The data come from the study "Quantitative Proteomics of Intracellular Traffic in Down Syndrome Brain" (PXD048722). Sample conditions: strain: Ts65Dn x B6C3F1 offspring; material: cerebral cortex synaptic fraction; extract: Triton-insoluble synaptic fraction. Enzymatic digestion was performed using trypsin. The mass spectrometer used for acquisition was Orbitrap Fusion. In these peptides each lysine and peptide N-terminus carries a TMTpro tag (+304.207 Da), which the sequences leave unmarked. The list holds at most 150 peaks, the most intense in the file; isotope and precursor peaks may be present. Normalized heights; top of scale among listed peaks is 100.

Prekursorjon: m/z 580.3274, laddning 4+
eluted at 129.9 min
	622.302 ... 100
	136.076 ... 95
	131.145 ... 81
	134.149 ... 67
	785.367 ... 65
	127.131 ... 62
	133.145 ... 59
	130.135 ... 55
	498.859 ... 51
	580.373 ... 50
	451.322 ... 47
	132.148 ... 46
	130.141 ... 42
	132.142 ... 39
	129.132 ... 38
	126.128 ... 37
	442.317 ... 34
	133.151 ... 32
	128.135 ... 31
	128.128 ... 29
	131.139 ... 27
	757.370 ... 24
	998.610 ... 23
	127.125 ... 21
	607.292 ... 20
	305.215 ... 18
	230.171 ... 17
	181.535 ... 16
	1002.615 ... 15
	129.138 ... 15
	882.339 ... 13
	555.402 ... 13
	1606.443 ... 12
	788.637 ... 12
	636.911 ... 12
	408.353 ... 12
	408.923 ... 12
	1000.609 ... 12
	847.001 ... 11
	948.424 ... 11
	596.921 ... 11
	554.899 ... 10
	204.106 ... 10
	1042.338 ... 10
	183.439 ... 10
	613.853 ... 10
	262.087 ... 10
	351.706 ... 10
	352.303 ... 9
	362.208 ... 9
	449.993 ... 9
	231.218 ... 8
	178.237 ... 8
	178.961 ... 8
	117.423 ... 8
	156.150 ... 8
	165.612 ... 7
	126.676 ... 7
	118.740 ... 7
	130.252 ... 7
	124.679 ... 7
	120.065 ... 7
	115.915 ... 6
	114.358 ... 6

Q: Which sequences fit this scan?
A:
1. DSDYYNM(ox)LLKK 99%

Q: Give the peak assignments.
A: 622.302 [b3]; 136.076 [immonium Y]; 131.145 [reporter ion]; 134.149 [reporter ion]; 785.367 [b4]; 127.131 [reporter ion]; 133.145 [reporter ion]; 130.135 [reporter ion]; 498.859 [y3++]; 451.322 [y1]; 132.148 [reporter ion]; 130.141 [reporter ion]; 132.142 [reporter ion]; 129.132 [reporter ion]; 126.128 [reporter ion]; 442.317 [y2++]; 133.151 [reporter ion]; 128.135 [reporter ion]; 128.128 [reporter ion]; 131.139 [reporter ion]; 757.370 [a4]; 127.125 [reporter ion]; 305.215 [whole tag]; 129.138 [reporter ion]; 555.402 [y4++]; 948.424 [b5]; 262.087 [NM(ox) internal]

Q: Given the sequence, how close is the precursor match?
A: Calculation gives m/z 580.3275, hence an error of -0.2 ppm.